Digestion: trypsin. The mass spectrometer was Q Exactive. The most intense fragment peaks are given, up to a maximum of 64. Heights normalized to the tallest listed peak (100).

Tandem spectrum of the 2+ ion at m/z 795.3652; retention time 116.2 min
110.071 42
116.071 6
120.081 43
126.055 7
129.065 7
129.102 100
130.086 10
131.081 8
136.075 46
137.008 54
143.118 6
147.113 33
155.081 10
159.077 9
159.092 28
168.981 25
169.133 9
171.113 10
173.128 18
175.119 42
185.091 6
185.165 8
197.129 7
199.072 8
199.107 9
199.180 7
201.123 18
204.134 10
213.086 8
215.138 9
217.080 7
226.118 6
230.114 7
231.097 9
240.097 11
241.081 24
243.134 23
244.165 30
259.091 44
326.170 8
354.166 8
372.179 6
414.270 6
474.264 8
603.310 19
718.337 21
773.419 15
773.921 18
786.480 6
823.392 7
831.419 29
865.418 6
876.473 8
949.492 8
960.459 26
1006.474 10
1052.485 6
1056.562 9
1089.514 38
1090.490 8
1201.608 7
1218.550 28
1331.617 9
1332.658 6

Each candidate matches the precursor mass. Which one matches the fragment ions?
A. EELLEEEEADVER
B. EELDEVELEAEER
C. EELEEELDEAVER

C. b and y ions with a match: 6 for A, 5 for B and 11 for C.

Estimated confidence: 99%
Labelled peaks: 259.091 [b2], 175.119 [y1], 1089.514 [y9], 831.419 [y7], 1218.550 [y10], 960.459 [y8], 241.081 [b2-H2O], 718.337 [y6], 603.310 [y5], 231.097 [a2], 1331.617 [y11], 354.166 [b3-H2O], 474.264 [y4], 372.179 [b3]